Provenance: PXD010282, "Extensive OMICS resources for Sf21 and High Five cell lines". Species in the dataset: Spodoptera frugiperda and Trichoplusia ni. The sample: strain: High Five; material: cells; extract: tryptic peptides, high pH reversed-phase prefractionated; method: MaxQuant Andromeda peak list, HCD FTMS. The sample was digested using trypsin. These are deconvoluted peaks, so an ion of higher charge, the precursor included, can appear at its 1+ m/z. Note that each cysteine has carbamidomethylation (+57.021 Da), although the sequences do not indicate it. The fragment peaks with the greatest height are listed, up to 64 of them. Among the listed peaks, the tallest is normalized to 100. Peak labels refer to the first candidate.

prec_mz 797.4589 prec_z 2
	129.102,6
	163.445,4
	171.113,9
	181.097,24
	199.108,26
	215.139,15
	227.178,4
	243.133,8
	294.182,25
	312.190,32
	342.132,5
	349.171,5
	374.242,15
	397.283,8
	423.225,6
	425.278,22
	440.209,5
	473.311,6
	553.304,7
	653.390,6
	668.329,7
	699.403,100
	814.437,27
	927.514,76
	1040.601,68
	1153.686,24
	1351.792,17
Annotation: 129.102 -> y1-H2O, 171.113 -> int. PT-CO, 181.097 -> int. PT-H2O, 199.108 -> int. PT, 215.139 -> a2, 227.178 -> int. II, 243.133 -> b2, 312.190 -> a3, 342.132 -> int. DPE, 374.242 -> y3, 423.225 -> b4-H2O, 425.278 -> int. PTII, 473.311 -> y4, 653.390 -> int. PTIIID, 699.403 -> y6, 814.437 -> y7, 927.514 -> y8, 1040.601 -> y9, 1153.686 -> y10, 1351.792 -> y12
Candidate sequences:
1) LEPTIIIDPEVNIK, almost certain
PTMs: none; Formula: C73H124N16O23; Calculated monoisotopic mass: 1592.9025 Da; Error: +0.5 ppm; Bond coverage: 8 of 13; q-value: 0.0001; Observed mass: 1592.903 Da